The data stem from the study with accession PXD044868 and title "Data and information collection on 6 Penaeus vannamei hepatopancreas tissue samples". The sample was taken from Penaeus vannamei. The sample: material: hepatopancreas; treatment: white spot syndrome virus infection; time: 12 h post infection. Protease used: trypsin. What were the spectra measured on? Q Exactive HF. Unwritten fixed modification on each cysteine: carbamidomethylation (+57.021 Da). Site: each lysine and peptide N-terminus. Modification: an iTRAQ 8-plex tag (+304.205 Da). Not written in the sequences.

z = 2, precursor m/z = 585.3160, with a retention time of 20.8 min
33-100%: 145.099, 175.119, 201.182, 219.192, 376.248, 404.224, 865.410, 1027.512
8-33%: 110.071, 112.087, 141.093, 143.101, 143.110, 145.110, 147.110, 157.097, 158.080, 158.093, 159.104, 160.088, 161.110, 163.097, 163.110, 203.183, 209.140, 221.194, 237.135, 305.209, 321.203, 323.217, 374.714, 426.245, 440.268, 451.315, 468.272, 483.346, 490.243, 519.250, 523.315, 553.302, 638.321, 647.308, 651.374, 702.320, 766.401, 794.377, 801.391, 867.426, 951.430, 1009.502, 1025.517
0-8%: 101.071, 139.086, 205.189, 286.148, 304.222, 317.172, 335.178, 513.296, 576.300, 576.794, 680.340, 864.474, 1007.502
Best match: AFQDTQR (confidence 99%)
Molecular formula: C43[13C]7H80N15[15N]O16
Backbone bonds with an ion: 5 of 6
Residues whose order the peaks leave open: T5-Q6
Annotated peaks:
175.119  y1
404.224  y3
519.250  y4
647.308  y5
794.377  y6
376.248  b1
523.315  b2
651.374  b3
766.401  b4
158.093  y1-17
286.148  y2-17
576.794  prec-17^2
101.071  Q immonium
112.087  R-17 immonium
305.209  tag ion